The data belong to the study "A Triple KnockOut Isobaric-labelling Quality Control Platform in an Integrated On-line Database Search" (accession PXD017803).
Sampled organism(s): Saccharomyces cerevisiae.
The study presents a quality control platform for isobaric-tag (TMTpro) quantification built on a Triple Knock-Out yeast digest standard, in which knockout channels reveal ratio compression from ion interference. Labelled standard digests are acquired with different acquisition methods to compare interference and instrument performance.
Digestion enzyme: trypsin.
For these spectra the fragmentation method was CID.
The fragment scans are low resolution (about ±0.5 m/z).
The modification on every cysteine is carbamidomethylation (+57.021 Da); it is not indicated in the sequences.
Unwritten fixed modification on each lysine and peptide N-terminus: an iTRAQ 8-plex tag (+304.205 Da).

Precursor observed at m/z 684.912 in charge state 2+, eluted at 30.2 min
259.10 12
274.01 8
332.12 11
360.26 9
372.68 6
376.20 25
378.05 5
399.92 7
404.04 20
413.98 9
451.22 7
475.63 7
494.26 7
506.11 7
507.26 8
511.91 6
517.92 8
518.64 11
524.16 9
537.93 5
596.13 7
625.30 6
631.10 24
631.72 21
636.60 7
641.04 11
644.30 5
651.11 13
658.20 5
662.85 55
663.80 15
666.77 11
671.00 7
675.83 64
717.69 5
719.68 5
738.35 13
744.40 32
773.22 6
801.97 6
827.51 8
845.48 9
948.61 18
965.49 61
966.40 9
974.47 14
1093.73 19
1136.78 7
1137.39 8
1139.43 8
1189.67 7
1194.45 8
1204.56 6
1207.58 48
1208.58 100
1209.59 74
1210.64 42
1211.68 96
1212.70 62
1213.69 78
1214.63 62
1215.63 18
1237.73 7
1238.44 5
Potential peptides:
1. VNLLTFTTR | high
Chemical formula: C55[13C]7H105N16[15N]O17; Share of listed intensity explained: 28%; From protein: Probable prephenate dehydratase (PHA2, P32452); Protein positions: 241-249
Interpreted peaks:
y4: 524.16
y5 +T: 625.30
y6 +L: 738.35
y8 +NL: 965.49
b1 +V: 404.04
b3 +NL: 631.10
b4 +L: 744.40
b5 +T: 845.48
b7 +FT: 1093.73
b8 +T: 1194.45
y2-NH3: 259.10
y3-NH3: 360.26
y4-H2O: 506.11
y4-NH3: 507.26
b5-H2O: 827.51
b6-H2O: 974.47
a1: 376.20
precursor-H2O^2: 675.83
y8 isotope: 966.40